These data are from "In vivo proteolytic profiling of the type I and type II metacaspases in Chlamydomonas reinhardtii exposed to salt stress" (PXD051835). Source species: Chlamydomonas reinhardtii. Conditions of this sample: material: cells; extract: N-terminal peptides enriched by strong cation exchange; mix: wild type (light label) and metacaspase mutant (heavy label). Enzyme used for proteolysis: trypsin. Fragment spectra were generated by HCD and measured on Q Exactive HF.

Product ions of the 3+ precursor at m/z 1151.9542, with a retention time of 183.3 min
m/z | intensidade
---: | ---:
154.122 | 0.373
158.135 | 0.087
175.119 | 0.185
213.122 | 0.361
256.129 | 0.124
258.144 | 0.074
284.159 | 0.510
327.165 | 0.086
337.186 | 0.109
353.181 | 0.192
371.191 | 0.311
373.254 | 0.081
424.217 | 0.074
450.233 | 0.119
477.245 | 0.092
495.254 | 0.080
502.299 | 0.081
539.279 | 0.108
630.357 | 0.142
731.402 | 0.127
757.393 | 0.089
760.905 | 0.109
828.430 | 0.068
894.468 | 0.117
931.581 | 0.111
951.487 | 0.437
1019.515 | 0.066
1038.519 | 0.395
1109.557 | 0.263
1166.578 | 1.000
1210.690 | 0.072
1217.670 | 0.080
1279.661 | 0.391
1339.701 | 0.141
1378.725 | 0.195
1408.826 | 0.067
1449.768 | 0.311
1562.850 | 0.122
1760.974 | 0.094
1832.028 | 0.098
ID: AQAVASPAPASAPMKTNVAKIAVLGASGYTGAEVVR [medium]; or QAAVASPAPASAPMKTNVAKIAVLGASGYTGAEVVR [very low]
These differ by one swap of neighbours.
Fragment ions (first sequence): 175.12 -> y1, 256.13 -> internal ASP, 258.14 -> internal VAS, 327.17 -> internal ASPA, 337.19 -> internal PAPA, 353.18 -> b4-NH3, 373.25 -> y3, 424.22 -> b5-NH3, 495.25 -> internal PAPASA, 502.30 -> y4, 630.36 -> y6, 731.40 -> y7, 894.47 -> y8, 951.49 -> b11, 1038.52 -> y10, 1109.56 -> y11, 1166.58 -> y12, 1279.66 -> y13, 1449.77 -> y15, 1562.85 -> y16